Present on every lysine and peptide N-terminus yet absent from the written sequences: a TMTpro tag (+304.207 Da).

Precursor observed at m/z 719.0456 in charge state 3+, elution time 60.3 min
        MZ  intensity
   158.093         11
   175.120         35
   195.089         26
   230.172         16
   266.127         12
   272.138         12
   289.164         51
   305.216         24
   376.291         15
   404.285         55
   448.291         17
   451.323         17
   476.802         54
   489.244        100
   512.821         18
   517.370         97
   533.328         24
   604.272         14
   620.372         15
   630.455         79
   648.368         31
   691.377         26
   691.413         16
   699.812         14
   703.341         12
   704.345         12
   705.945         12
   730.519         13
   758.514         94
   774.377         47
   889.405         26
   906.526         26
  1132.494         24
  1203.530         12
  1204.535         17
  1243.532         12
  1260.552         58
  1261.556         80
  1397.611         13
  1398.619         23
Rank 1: VLLQHGANEDAVDAENR (confidence 0.99)
Modified residues: only the fixed ones
Molecular formula: C84[13C]7H148N26[15N]2O32
Theoretical neutral mass: 2154.0990 Da
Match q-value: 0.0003
Protein match: Ankrd35 protein (Ankrd35, A6H648)
Organism: Mus musculus
Neutral mass: 2154.115 Da
Residues whose order the peaks leave open: N8-E9, A14-E15
Peak annotations:
- 158.093: y1-17
- 175.120: y1
- 195.089: int HG
- 266.127: int QH
- 272.138: y2-17
- 289.164: y2
- 305.216: whole tag
- 376.291: a1
- 404.285: b1
- 448.291: b5^2
- 476.802: b6^2
- 489.244: y4
- 517.370: b2
- 604.272: y5
- 630.455: b3
- 691.377: b10^2
- 703.341: y6
- 730.519: a4
- 758.514: b4
- 774.377: y7
- 889.405: y8
- 1132.494: y10
- 1203.530: y11
- 1204.535: y11+i
- 1243.532: y12-17
- 1260.552: y12
- 1261.556: y12+i
- 1397.611: y13

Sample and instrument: The sample is from Mus musculus. Sample details: run type: fraction series; material: cerebellum; fraction: 64. The proteins were cleaved with trypsin. How were the spectra acquired? On Orbitrap Exploris 480, using HCD.